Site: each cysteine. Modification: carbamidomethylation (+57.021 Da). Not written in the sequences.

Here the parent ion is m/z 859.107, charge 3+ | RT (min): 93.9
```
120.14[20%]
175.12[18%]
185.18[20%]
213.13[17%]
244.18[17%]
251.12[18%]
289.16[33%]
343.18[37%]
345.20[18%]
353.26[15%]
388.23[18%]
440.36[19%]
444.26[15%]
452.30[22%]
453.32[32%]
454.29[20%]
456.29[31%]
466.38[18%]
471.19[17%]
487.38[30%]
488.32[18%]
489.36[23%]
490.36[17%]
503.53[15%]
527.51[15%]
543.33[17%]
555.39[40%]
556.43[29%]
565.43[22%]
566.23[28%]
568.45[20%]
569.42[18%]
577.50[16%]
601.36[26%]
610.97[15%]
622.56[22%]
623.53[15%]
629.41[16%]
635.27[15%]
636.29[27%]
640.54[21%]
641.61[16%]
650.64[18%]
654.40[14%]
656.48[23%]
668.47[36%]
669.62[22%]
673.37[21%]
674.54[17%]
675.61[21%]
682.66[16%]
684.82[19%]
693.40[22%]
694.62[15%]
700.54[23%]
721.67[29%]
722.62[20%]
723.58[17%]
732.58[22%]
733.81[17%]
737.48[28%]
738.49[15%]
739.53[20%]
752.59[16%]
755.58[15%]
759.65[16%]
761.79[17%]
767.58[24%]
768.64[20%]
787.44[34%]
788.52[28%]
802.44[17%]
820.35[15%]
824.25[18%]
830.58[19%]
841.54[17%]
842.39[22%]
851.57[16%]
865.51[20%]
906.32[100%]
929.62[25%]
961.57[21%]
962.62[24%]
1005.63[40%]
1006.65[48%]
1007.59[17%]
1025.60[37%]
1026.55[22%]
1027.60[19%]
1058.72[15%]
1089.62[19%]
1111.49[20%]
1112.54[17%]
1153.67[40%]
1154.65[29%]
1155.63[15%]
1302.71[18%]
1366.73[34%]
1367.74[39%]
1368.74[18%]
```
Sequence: VGVPVLGVVENM(+15.99)SSSVFASVNPDGAK
How sure: 0.90
Modifications: oxidation on M12; Formula: C112H183N29O38S; Backbone bonds with an ion: 10 of 25; From protein: Cytosolic Fe-S cluster assembly factor NUBP1 homolog (TGME49_280730, A0A125YQ56); Organism: Toxoplasma gondii; Order not shown by the fragments: V1-P4, V9-V16, F17-A18, P22-K26
Annotated peaks: 1005.63 is y_10 | 787.44 is y_8 | 487.38 is y_5 | 721.67 is b_8 | 601.36 is y_6 | 929.62 is b_19-H2O^2 | 700.54 is y_7 | 565.43 is b_6 | 452.30 is b_5 | 622.56 is b_7 | 120.14 is imm F | 841.54 is y_9-NH3 | 503.53 is y_10^2 | 353.26 is b_4

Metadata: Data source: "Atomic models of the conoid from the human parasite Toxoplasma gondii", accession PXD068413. Material from Toxoplasma gondii was analysed. Enzymatic digestion was performed using trypsin. Instrument = Orbitrap Eclipse. Fragment masses are of low resolution, good to about 0.5 m/z.